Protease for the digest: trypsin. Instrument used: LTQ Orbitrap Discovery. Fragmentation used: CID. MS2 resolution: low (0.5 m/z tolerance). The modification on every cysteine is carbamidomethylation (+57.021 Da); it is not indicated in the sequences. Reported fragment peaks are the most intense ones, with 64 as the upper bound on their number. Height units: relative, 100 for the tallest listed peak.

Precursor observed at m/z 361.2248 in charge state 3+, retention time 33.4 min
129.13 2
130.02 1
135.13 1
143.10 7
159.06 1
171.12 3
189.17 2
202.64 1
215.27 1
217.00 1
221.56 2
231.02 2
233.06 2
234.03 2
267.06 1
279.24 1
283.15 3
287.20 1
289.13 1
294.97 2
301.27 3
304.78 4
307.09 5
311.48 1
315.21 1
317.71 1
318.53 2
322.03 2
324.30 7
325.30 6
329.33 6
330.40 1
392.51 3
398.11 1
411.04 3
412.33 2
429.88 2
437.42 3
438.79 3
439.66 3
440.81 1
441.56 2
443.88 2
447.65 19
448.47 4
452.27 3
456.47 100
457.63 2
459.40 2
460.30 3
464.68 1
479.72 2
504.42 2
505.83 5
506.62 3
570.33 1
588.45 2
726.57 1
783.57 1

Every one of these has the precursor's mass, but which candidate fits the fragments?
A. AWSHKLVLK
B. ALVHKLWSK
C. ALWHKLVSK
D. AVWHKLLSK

Option D.

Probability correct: 95%
Peak labels:
456.47,y7^2
447.65,y7-18^2 or y7-17^2
143.10,a2
505.83,y8^2
171.12,b2
460.30,y4
588.45,y5
294.97,y5^2